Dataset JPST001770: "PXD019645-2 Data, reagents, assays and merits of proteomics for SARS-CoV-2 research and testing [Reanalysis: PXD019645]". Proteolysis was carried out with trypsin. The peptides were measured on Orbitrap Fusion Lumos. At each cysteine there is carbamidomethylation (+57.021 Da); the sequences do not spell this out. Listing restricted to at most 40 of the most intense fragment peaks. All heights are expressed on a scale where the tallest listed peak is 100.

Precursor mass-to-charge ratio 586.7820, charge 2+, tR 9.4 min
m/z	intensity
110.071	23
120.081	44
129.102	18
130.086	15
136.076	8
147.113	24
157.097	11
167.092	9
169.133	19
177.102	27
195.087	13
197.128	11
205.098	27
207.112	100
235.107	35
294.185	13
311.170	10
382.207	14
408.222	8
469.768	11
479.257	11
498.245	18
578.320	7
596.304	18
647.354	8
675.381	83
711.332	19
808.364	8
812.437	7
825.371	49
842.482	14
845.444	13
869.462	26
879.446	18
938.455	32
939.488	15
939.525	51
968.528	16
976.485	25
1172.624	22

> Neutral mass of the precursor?
Neutral mass = 2 × (m/z − 1.00728) = 1171.549 Da.

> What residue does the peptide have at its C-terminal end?
Lysine (K)

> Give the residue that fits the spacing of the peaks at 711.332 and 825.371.
A residue mass of 114.043, that of asparagine (N), matches the observed gap of 114.039.

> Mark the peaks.
147.113 = y1 +K, 294.185 = y2 +F, 408.222 = y3 +N, 596.304 = y5 +ST, 711.332 = y6 +D, 825.371 = y7 +N, 938.455 = y8 +L, 235.107 = b2 +SF, 129.102 = y1-H2O, 130.086 = y1-NH3, 207.112 = a2, 120.081 = imm(F)

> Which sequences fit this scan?
1. SFLNDSTNFK, 0.99

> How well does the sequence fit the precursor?
Error -1.3 ppm vs. calculated m/z 586.7828.